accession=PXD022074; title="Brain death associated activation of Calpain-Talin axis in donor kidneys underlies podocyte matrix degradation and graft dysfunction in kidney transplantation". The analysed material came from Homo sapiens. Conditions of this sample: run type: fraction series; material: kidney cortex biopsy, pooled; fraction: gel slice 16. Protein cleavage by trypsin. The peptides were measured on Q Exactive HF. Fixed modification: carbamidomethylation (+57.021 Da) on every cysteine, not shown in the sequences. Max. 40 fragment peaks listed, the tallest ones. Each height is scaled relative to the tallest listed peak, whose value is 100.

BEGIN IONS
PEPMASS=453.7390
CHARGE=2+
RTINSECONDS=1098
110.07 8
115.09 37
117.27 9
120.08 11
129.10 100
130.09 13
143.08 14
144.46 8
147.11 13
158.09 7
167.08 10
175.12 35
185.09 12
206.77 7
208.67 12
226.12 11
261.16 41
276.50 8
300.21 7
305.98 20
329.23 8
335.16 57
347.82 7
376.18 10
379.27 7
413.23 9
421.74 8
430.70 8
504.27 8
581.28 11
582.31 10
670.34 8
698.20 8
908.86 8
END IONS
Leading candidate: AAM[+15.9949]LKDNK
Conf.: 0.99
Share of listed intensity explained: 45% | Backbone bonds with an ion: 4 of 7 | From protein: Short-chain specific acyl-CoA dehydrogenase, mitochondrial (ACADS, P16219) | Residues: 331-338 | Protein's organism: Homo sapiens | Measured neutral mass: 905.463 Da | Stretches of unproven order: M3-K5
Fragment assignments:
| m/z | ion |
|---|---|
| 147.11 | y1 |
| 261.16 | y2 |
| 376.18 | y3 |
| 143.08 | b2 |
| 129.10 | y1-18 |
| 130.09 | y1-17 |
| 226.12 | b3-64 |
| 115.09 | a2 |
| 421.74 | precursor-64^2+ |